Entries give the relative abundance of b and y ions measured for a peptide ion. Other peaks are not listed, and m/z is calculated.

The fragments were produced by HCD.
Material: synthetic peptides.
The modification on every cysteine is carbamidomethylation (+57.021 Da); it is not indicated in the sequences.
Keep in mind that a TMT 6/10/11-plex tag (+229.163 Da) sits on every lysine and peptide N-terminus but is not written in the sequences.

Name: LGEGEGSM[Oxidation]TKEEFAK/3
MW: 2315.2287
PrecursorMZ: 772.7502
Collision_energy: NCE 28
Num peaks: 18
343.254 999 b1
376.276 636 y1
447.313 363 y2
529.318 818 b3
594.381 726 y3
605.366 636 y6^2+
655.890 454 y7^2+
715.382 636 b5
723.424 726 y4
732.892 636 b10^2+
797.413 454 b11^2+
801.434 636 y10^2+
852.466 272 y5
861.935 454 b12^2+
894.466 545 y12^2+
935.469 272 b13^2+
970.987 272 b14^2+
987.498 636 y14^2+

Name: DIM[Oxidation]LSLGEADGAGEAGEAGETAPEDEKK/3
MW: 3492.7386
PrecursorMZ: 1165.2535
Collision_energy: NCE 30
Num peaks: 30
345.197 143 b1
367.270 143 y2^2+
376.276 285 y1
431.792 714 y3^2+
458.281 143 b2
489.305 143 y4^2+
602.353 571 y6^2+
605.317 143 b3
637.871 285 y7^2+
688.395 285 y8^2+
718.401 285 b4
781.427 285 y10^2+
805.433 143 b5
816.946 428 y11^2+
862.576 143 y3
909.978 285 y13^2+
918.517 285 b6
945.496 285 y14^2+
1038.528 143 y16^2+
1102.558 999 y18^2+
1104.581 285 b8
1175.618 143 b9
1195.590 143 y20^2+
1203.698 999 y6
1274.736 285 y7
1288.622 143 y22^2+
1290.645 428 b10
1375.783 143 y8
1418.703 143 b12
1561.847 143 y10

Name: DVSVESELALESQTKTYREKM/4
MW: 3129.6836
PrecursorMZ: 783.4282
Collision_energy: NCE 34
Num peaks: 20
345.197 999 b1
444.266 416 b2
507.316 166 y2
531.298 666 b3
577.327 166 y10^3+
630.366 999 b4
636.359 83 y3
658.036 166 y12^3+
681.715 83 y13^3+
759.409 749 b5
791.435 83 y16^3+
821.971 83 y9^2+
846.441 416 b6
865.487 333 y10^2+
930.008 500 y11^2+
975.483 916 b7
986.551 416 y12^2+
1022.069 416 y13^2+
1088.567 166 b8
1159.604 166 b9

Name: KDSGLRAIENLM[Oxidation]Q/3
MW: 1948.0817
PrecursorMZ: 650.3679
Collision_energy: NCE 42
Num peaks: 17
147.076 460 y1
294.112 150 y2
294.218 80 b1^2+
351.731 400 b2^2+
395.247 40 b3^2+
407.196 10 y3
423.758 80 b4^2+
480.300 100 b5^2+
558.351 160 b6^2+
587.428 60 b1
593.869 50 b7^2+
650.411 110 b8^2+
702.455 280 b2
714.932 420 b9^2+
771.954 999 b10^2+
828.496 90 b11^2+
846.509 20 b4

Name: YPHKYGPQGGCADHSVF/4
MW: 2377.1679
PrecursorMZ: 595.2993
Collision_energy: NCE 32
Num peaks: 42
166.086 300 y1
265.155 110 y2
314.176 410 b3^2+
328.873 559 b4^3+
352.187 10 y3
383.227 310 b5^3+
393.234 300 b1
402.234 979 b6^3+
418.174 10 y7^2+
434.585 130 b7^3+
475.195 20 y9^2+
477.271 979 b8^3+
489.246 80 y4
490.286 100 b2
492.805 549 b4^2+
496.278 320 b9^3+
515.286 240 b10^3+
568.629 120 b11^3+
574.337 370 b5^2+
587.751 70 y11^2+
592.308 80 b12^3+
602.848 639 b6^2+
604.273 20 y5
616.262 10 y12^2+
627.345 30 b3
630.650 999 b13^3+
651.374 10 b7^2+
675.310 30 y6
676.337 120 b14^3+
705.347 110 b15^3+
715.403 100 b8^2+
743.914 30 b9^2+
772.425 30 b10^2+
835.340 20 y7
876.422 20 y14^2+
892.362 40 y8
944.952 10 y15^2+
945.472 120 b13^2+
949.383 130 y9
1077.442 10 y10
1174.495 20 y11
1231.516 20 y12

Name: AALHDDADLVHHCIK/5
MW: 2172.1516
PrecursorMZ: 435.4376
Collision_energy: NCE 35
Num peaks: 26
301.207 110 b1
311.697 190 b4^2+
325.199 10 y3^2+
369.211 280 b5^2+
372.244 400 b2
376.276 859 y1
393.728 270 y4^2+
426.724 719 b6^2+
462.258 310 y5^2+
485.328 599 b3
489.360 230 y2
511.792 30 y6^2+
519.756 999 b8^2+
568.334 10 y7^2+
576.298 120 b9^2+
622.387 50 b4
625.847 40 y8^2+
649.390 360 y3
694.362 20 b11^2+
737.414 20 b5
786.449 120 y4
852.441 20 b6
923.508 10 y5
1038.505 40 b8
1151.589 30 b9
1250.688 50 y8